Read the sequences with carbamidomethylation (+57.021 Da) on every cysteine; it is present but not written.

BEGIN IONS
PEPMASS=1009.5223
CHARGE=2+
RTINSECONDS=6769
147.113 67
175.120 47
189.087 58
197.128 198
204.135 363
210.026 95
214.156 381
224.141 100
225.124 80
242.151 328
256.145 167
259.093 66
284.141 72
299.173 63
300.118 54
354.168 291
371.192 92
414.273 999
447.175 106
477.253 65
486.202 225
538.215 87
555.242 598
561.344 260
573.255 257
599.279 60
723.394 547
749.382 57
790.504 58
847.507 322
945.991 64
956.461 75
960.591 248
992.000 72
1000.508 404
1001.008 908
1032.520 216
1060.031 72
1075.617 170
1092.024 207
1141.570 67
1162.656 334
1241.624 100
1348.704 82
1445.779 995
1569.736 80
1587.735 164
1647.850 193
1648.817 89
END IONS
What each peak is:
* 147.113 = y1+
* 204.135 = y2+
* 414.273 = y4+
* 561.344 = y5+
* 847.507 = y8+
* 960.591 = y9+
* 1075.617 = y10+
* 1162.656 = y11+
* 1445.779 = y13+
* 723.394 = y13++
* 1647.850 = y15+
* 242.151 = b2+
* 371.192 = b3+
* 573.255 = b5+
* 224.141 = b2-H2O+
* 225.124 = b2-NH3+
* 354.168 = b3-NH3+
* 555.242 = b5-H2O+
* 1587.735 = b14-NH3+
* 214.156 = a2+
* 1000.508 = p-H2O++
* 1001.008 = p-NH3++
* 256.145 = int. PW-CO
* 284.141 = int. PW
* 300.118 = int. SDP
* 486.202 = int. SDPW
Interpretation: QLESDPWSDIGTKFPIGK [90%]
Neutral mass: 2017.030 Da

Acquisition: Protein cleavage by trypsin. Acquired on Q Exactive.